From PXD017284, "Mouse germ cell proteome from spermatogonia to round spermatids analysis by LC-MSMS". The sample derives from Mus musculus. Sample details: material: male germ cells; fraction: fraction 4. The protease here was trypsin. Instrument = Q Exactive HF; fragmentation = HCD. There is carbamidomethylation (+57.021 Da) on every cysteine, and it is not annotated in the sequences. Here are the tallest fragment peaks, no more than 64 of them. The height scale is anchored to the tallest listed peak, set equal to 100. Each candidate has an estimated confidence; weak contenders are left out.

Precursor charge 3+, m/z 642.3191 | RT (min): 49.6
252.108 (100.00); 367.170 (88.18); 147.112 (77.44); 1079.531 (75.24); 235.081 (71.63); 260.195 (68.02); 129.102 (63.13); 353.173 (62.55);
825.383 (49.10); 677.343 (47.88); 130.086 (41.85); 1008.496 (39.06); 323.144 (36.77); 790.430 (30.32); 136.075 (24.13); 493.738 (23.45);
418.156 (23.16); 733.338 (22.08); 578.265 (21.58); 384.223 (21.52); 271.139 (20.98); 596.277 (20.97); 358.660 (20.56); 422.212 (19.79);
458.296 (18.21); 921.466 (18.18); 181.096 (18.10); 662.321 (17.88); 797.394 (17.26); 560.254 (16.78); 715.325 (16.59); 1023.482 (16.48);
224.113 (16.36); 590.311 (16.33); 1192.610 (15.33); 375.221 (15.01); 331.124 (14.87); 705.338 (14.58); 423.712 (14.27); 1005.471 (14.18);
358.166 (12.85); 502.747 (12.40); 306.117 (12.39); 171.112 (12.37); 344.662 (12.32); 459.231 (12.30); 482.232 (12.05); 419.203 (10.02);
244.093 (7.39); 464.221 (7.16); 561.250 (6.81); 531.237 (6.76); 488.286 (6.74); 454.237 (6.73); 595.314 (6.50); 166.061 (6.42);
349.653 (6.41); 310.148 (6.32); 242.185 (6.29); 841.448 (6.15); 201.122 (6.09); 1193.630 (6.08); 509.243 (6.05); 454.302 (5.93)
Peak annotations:
147.11  y1
260.20  y2
375.22  y3
590.31  y5
677.34  y6
790.43  y7
921.47  y8
1008.50  y9
1079.53  y10
1192.61  y11
252.11  b2
323.14  b3
422.21  b4
509.24  b5
596.28  b6
733.34  b7
367.17  b7++
423.71  b8++
459.23  b9++
502.75  b10++
129.10  y1-H2O
130.09  y1-NH3
242.19  y2-H2O
235.08  b2-NH3
306.12  b3-NH3
578.27  b6-H2O
715.33  b7-H2O
358.17  b7-H2O++
358.66  b7-NH3++
493.74  b10-H2O++
224.11  a2
705.34  a7
171.11  internal AV
201.12  internal LS
244.09  internal QD
331.12  internal SQD
418.16  internal SSQD
Peptide: NHAVSSHIASMLSSQDLK (99%)
Molecular formula: C80H133N25O28S
Calculated monoisotopic mass: 1923.9473 Da
Mass error: -6.1 ppm
Explained intensity: 73%
Species: Mus musculus
Precursor neutral mass: 1923.935 Da
Order not shown by the fragments: N1-H2, S14-Q15
Probably mixed in: RFDVSGYPTLK, charge 2, m/z 641.84; its peaks: b3 419.20, y4 458.30, b6 662.32, b7 825.38, b9 1023.48